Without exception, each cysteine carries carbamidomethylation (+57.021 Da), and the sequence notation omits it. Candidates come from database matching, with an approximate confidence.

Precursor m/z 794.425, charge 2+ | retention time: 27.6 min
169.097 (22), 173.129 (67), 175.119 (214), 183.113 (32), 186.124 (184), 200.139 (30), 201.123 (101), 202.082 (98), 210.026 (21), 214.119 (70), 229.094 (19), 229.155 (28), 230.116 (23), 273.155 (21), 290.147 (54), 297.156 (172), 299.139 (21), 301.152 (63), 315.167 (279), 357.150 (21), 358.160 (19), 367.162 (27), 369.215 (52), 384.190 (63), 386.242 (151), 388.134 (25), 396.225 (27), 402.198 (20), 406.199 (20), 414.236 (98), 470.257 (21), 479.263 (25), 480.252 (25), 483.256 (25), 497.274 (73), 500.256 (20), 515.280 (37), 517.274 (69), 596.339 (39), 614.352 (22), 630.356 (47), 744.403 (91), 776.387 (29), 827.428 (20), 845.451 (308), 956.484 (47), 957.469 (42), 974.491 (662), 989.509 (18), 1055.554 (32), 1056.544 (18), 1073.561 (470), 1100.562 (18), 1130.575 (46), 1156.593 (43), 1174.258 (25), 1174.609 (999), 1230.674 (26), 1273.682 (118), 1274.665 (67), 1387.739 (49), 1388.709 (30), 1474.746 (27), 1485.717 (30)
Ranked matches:
  LSNVTVETNLNIDR: 0.99
Explained intensity: 84% | Observed mass: 1586.835 Da
Ion assignments:
169.097 22 none
173.129 67 a(2)
175.119 214 y(1)
183.113 32 b(2)-H2O
186.124 184 int. NV-CO
200.139 30 none
201.123 101 b(2)
202.082 98 int. SN
210.026 21 none
214.119 70 int. NV
229.094 19 none
229.155 28 none
230.116 23 none
273.155 21 none
290.147 54 y(2)
297.156 172 b(3)-H2O
299.139 21 none
301.152 63 int. SNV
315.167 279 b(3)
357.150 21 none
358.160 19 none
367.162 27 none
369.215 52 none
384.190 63 none
386.242 151 a(4)
388.134 25 none
396.225 27 b(4)-H2O
402.198 20 int. SNVT
406.199 20 none
414.236 98 b(4)
470.257 21 none
479.263 25 none
480.252 25 none
483.256 25 none
497.274 73 b(5)-H2O
500.256 20 none
515.280 37 b(5)
517.274 69 y(4)
596.339 39 b(6)-H2O
614.352 22 b(6)
630.356 47 y(5)
744.403 91 y(6)
776.387 29 none
827.428 20 none
845.451 308 y(7)
956.484 47 y(8)-H2O
957.469 42 y(8)-NH3
974.491 662 y(8)
989.509 18 none
1055.554 32 y(9)-H2O
1056.544 18 y(9)-NH3
1073.561 470 y(9)
1100.562 18 none
1130.575 46 none
1156.593 43 y(10)-H2O
1174.258 25 none
1174.609 999 y(10)
1230.674 26 none
1273.682 118 y(11)
1274.665 67 none
1387.739 49 none
1388.709 30 none
1474.746 27 y(13)
1485.717 30 none

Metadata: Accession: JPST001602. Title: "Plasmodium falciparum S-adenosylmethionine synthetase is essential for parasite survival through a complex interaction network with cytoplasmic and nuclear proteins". The digest was prepared with trypsin. The fragments were produced by HCD.